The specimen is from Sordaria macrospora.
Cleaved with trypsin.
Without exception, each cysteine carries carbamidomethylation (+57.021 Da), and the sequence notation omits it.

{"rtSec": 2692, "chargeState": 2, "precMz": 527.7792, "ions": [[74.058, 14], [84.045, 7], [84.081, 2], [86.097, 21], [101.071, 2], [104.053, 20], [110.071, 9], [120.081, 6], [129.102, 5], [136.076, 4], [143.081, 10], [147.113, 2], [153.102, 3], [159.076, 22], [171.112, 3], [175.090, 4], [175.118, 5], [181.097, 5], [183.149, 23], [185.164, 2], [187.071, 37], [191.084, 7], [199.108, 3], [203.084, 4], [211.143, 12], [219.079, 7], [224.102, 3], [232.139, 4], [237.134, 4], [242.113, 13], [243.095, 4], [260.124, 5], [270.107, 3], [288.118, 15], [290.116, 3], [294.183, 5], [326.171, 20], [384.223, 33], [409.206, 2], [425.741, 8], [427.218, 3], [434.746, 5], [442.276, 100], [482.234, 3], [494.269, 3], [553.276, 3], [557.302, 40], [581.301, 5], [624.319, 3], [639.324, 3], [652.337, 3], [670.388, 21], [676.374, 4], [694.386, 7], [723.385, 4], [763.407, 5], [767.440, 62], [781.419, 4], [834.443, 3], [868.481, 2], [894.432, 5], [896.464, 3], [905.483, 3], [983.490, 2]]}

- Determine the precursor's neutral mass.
  1053.544 Da, which is the difference m/z − 1.00728 multiplied by 2.

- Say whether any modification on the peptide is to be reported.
  None to report.

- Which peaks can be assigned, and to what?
  86.10 → imm(L/I)
159.08 → a2
171.11 → internal IG
175.12 → y1
181.10 → internal TP-H2O
183.15 → internal PL-CO
187.07 → b2
199.11 → internal TP
211.14 → internal PL
232.14 → y2
260.12 → a3
270.11 → b3-H2O
288.12 → b3
326.17 → internal PLD
384.22 → y7++
425.74 → y8-H2O++
427.22 → internal TPLD
434.75 → y8++
442.28 → y4
557.30 → y5
670.39 → y6
767.44 → y7
868.48 → y8

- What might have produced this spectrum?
  - DATPLDPIGR | 99%

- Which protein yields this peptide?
  Ubiquitin carboxyl-terminal hydrolase (SMACR_00977, A0A8S8ZP99), residues 142 to 151.